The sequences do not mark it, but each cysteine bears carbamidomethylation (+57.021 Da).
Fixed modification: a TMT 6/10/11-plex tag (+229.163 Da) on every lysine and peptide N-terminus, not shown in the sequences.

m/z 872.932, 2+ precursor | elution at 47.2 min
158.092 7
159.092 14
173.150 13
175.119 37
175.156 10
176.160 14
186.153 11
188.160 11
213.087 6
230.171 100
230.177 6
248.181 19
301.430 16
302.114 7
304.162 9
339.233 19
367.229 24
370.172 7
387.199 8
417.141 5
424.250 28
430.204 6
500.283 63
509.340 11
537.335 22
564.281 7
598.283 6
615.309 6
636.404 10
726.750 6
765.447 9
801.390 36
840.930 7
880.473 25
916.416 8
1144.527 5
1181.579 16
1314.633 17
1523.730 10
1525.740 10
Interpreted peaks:
mz,ion
158.092,y1-17
159.092,immonium W
175.119,y1
230.171,intact tag
304.162,y2
339.233,a1
367.229,b1
387.199,y3-64
417.141,int DWD
424.250,b2
500.283,y4-64
509.340,a3
537.335,b3
564.281,y4
615.309,y5-64
636.404,b4
765.447,b5
801.390,y6-64
840.930,p-64^2
880.473,b6
916.416,y7-64
1144.527,y9-64
1181.579,b8
1314.633,y11-64
Proposed sequence: HGIVEDWDLM[Oxidation]ER (confidence 99%)
Modified residues: oxidation on M10
Formula: C73[13C]4H118N19[15N]O24S
Theoretical neutral mass: 1743.8453 Da
Backbone bonds with an ion: 9 of 11
Precursor neutral mass: 1743.849 Da
Residues the ladder does not order: W7-D8, L9-M10

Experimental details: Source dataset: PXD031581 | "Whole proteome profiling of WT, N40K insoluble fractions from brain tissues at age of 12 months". Sample from Mus musculus. Insoluble proteome of hippocampus from 12-month-old wild-type and N40K transgenic mice (splicing-related Alzheimer's disease model) was profiled to find protein changes in insoluble fractions. Samples were TMT-multiplexed and fractionated by basic pH reverse-phase chromatography before LC-MS/MS. Sample conditions: run type: fraction series; material: hippocampus; time: 12 months of age; extract: RIPA-insoluble fraction (8 M urea, 2% SDS); tmt mix: wild type and N40K transgenic; fraction: 34. The digesting enzyme was trypsin. Measured on Q Exactive HF (HCD).